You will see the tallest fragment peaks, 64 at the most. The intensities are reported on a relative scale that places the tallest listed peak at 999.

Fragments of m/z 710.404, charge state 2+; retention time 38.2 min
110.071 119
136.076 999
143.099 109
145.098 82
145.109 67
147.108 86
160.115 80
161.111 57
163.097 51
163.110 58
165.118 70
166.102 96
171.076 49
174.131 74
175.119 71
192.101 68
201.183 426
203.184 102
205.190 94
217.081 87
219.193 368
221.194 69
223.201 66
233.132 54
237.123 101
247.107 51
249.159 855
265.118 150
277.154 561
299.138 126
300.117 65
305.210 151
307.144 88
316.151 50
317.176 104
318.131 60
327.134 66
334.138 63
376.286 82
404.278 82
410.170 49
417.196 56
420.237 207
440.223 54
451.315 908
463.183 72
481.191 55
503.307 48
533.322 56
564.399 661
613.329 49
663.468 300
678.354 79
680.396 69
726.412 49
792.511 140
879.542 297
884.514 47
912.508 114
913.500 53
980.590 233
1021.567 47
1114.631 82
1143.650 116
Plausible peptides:
- LYYTSEVIK(itraq8), 0.99
Chemical formula: C60[13C]7H106N13[15N]O19
Matched intensity: 62%
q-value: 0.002
Source protein: Complement C1r subcomponent (C1R, A0A3Q1MGP1)
Neutral mass: 1418.793 Da
Explained peaks:
- imm Y, 136.076
- y1+, 451.315
- a2+, 249.159
- y2+, 564.399
- b2+, 277.154
- y3+, 663.468
- y5+, 879.542
- y6+, 980.590
- cleaved tag, 305.210
- int(YT), 265.118
- y4+, 792.511
- int(YY-CO), 299.138
- y7+, 1143.650
- int(YT-CO), 237.123
- int(SE), 217.081
- int(YY), 327.134
- int(TSE-H2O), 300.117
- int(TSE), 318.131
- int(TSEV), 417.196
- int(YTSE), 481.191
- int(YT-H2O), 247.107
- int(SEV), 316.151

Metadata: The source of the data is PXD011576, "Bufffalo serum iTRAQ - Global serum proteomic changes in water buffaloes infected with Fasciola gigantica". Biological source: Bos taurus. Sample conditions: material: serum; extract: abundant protein depletion (ProteoMiner), tryptic peptides. Proteins were digested with trypsin. The instrument was LTQ Orbitrap, and the fragmentation method was HCD.